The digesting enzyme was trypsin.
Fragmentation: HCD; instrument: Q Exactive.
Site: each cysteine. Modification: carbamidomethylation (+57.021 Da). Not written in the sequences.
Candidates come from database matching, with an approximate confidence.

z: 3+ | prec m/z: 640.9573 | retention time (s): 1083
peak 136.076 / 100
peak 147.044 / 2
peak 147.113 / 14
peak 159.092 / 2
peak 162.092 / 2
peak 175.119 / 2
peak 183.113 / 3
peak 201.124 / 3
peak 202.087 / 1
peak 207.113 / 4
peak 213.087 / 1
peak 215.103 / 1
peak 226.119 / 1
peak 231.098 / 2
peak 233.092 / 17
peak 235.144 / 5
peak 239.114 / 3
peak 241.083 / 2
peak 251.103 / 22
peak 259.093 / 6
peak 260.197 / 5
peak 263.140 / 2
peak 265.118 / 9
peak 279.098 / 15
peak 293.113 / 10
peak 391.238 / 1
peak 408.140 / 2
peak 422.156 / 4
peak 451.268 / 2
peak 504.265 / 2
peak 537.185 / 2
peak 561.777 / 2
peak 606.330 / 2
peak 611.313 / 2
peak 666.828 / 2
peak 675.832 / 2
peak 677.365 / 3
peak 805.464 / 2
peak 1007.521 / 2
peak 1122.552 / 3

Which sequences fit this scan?
YDYEEVDSDKANTMIK (prob. 0.99)

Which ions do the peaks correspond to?
136.08 imm Y; 251.10 a2; 279.10 b2; 147.11 y1; 293.11 internal YE; 265.12 internal YE-CO; 259.09 internal EE; 260.20 y2; 422.16 internal YEE; 1122.55 y10; 677.37 y6; 408.14 internal DYE; 675.83 y12++; 537.19 internal DYEE; 606.33 y5; 611.31 y11++; 1007.52 y9; 805.46 y7; 241.08 internal EE-H2O; 231.10 internal EE-CO; 666.83 y12-H2O++; 561.78 y10++; 504.27 y9++; 215.10 internal VD; 391.24 y3

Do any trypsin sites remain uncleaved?
Missed cleavages: 1; C-terminal to K10.